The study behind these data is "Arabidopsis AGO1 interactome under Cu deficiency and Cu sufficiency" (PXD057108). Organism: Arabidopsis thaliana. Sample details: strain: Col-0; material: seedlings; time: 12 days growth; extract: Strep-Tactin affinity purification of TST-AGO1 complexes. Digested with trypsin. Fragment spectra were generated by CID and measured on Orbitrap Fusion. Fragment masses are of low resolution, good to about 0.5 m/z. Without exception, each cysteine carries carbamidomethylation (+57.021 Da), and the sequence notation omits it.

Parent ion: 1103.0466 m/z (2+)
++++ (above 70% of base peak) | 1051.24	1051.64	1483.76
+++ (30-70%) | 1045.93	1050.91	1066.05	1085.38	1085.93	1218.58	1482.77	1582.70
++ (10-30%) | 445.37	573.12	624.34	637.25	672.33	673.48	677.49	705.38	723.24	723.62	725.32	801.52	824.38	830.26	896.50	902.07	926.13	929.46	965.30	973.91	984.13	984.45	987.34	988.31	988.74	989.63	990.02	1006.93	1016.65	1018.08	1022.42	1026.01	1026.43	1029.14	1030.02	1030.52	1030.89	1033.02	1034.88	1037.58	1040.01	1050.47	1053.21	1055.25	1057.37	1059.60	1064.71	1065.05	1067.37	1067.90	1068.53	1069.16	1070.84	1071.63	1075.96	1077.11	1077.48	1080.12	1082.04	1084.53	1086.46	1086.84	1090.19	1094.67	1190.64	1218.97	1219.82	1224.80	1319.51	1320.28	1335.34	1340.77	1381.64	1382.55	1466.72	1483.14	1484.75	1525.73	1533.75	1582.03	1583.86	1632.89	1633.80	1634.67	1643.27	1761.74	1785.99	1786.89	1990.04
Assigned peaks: y4 (445.37), y6 (672.33), y7 (801.52), y8 (929.46), y9 (1016.65), y11 (1218.58), y12 (1381.64), y13 (1482.77), y14 (1582.03), y16 (1785.99), y18 (1990.04), y19^2+ (1059.60), b6 (624.34), b7 (723.62), b8 (824.38), b14 (1533.75), b15 (1632.89), b7-H2O (705.38), b10-H2O (1084.53), y12 isotope (1382.55)
Hits: {"SKGFGFVTYDSSQEVQNAIK": "99%"}
Modified residues: none
Formula: C98H149N25O33
Calculated monoisotopic mass: 2204.0750 Da
Precursor mass error: +1.7 ppm
Intensity explained: 20%
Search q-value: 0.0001
Order not shown by the fragments: G3-F4, G5-F6, D10-S11, N17-K20